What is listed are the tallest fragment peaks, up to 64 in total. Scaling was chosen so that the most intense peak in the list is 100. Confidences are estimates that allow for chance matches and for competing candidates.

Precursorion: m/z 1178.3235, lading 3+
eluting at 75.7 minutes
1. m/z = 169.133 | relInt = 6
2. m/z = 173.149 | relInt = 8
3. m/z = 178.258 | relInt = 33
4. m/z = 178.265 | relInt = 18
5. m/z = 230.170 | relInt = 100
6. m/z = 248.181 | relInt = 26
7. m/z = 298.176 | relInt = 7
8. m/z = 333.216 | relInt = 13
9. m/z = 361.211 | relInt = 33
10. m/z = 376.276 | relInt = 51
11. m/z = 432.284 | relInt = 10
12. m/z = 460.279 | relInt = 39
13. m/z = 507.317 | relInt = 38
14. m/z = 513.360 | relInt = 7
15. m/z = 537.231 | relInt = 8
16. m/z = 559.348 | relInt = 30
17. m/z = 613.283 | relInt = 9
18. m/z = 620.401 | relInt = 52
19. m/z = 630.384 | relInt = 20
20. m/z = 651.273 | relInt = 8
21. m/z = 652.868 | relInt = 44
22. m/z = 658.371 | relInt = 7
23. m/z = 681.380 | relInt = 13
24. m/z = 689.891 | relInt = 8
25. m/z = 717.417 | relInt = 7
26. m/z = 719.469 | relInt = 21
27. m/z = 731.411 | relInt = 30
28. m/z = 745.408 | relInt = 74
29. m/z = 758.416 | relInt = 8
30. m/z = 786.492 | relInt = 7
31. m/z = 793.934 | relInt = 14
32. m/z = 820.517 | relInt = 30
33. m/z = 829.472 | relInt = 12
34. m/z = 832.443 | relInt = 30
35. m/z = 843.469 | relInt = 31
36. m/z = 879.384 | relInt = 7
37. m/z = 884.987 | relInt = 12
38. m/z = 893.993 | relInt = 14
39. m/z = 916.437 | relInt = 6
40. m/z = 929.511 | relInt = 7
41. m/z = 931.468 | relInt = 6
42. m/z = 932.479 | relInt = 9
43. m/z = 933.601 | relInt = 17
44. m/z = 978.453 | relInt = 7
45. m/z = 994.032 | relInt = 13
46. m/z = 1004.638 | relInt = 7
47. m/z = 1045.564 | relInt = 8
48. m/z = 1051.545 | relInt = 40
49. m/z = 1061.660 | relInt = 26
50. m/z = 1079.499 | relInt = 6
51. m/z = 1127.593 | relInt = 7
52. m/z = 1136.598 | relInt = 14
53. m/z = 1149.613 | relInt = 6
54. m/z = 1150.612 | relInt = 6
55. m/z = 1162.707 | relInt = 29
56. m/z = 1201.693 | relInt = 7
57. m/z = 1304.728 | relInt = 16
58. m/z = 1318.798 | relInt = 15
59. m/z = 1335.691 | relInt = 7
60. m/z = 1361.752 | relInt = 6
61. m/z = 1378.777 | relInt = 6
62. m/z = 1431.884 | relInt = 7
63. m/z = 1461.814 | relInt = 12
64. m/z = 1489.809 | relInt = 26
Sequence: [+229.1629]-MVVASDK[+229.1629]DGQPVTAEDLGVTGALTVLMK[+229.1629]
Chance of being right: 0.99
Modifications: a TMT 6/10/11-plex tag on the N-terminus, a TMT 6/10/11-plex tag on K7 and a TMT 6/10/11-plex tag on K28
Chemical formula: C146[13C]12H269N34[15N]3O48S2
Calculated monoisotopic mass: 3531.9501 Da
Mass error: -0.4 ppm
Bonds covered: 26 of 27
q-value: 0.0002
Species: Cricetulus griseus
Measured neutral mass: 3531.949 Da
Ions assigned:
- 230.17: cleaved tag
- 298.18: int. PVT
- 333.22: a1
- 361.21: b1
- 376.28: y1
- 432.28: a2
- 460.28: b2
- 507.32: y2
- 559.35: b3
- 613.28: int. PVTAED
- 620.40: y3
- 630.38: b4
- 652.87: b8(2+)
- 658.37: int. K[+229.1629]DGQ
- 681.38: b9(2+)
- 717.42: b5
- 719.47: y4
- 745.41: b10(2+)
- 793.93: b11(2+)
- 820.52: y5
- 829.47: y14-H2O(2+)
- 832.44: b6
- 843.47: b12(2+)
- 884.99: b13-H2O(2+)
- 893.99: b13(2+)
- 929.51: b14(2+)
- 933.60: y6
- 994.03: b15(2+)
- 1004.64: y7
- 1051.55: b16(2+)
- 1061.66: y8
- 1127.59: b18-H2O(2+)
- 1136.60: b18(2+)
- 1162.71: y9
- 1304.73: b8
- 1318.80: y11
- 1361.75: b9
- 1431.88: y12
- 1461.81: a10
- 1489.81: b10

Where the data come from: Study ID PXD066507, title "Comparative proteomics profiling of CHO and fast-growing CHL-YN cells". Sampled organism(s): Cricetulus griseus. Conditions of this sample: tmt channels: CHO-K1-IgG cells, CHL-YN-IgG cells, lung tissue (triplicates); fraction: 12. Digestion of the proteins employed trypsin. Fragmentation: HCD; instrument: Orbitrap Fusion Lumos.